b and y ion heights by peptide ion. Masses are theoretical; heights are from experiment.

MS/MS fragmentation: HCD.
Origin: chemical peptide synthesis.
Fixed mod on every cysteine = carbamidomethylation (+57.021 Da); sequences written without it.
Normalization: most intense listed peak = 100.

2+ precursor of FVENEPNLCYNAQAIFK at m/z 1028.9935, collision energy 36
1438.715 (23) = y12; 1341.662 (5) = y11; 1227.619 (8) = y10; 1114.535 (24) = y9; 954.504 (25) = y8;
791.441 (30) = y7; 677.398 (28) = y6; 619.272 (24) = b5; 606.361 (21) = y5; 490.230 (15) = b4;
478.302 (50) = y4; 407.265 (27) = y3; 376.187 (26) = b3; 294.181 (92) = y2; 247.144 (100) = b2;
147.113 (37) = y1

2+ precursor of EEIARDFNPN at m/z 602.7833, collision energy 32
975.453 (87) = b8; 946.474 (10) = y8; 861.410 (10) = b7; 833.390 (13) = y7; 714.342 (6) = b6;
259.092 (14) = b2; 230.114 (100) = y2; 133.061 (5) = y1

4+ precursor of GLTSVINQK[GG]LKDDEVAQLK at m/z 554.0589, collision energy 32
1158.636 (9) = y10; 1045.552 (11) = y9; 971.534 (7) = y16²⁺; 928.018 (23) = y15²⁺; 917.457 (30) = y8;
878.484 (91) = y14²⁺; 828.434 (6) = b14²⁺; 821.942 (100) = y13²⁺; 813.446 (22) = b8; 802.430 (9) = y7;
764.920 (23) = y12²⁺; 700.891 (32) = y11²⁺; 687.404 (13) = y6; 585.992 (7) = y14³⁺; 579.822 (15) = y10²⁺;
558.361 (24) = y5; 523.280 (18) = y9²⁺; 459.293 (63) = y4; 388.255 (7) = y3; 272.160 (9) = b3;
260.197 (24) = y2; 171.113 (37) = b2; 147.113 (23) = y1

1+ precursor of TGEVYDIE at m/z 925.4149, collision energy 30
778.362 (4) = b7; 665.278 (25) = b6; 550.251 (9) = b5; 539.235 (6) = y4; 387.187 (43) = b4;
376.171 (2) = y3; 288.119 (100) = b3; 261.145 (22) = y2; 159.076 (19) = b2; 148.060 (2) = y1